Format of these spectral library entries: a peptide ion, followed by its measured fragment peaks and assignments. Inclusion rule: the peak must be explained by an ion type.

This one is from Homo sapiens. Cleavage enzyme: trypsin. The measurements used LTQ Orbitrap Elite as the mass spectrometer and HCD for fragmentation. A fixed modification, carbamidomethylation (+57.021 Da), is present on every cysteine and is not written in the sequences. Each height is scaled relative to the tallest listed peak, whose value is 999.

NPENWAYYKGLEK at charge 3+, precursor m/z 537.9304
102.055, 226 imm E / 129.102, 999 y1-18
130.086, 266 y1-17 / 136.076, 937 imm Y
147.113, 419 y1 / 159.091, 361 imm W
341.145, 188 b3 / 446.261, 444 y4
486.261, 156 y8(2+) / 532.255, 162 precursor-17(3+)
574.356, 300 y5 / 700.848, 177 y11(2+)
737.419, 359 y6 / 900.486, 421 y7
971.523, 255 y8
Conf.: 0.99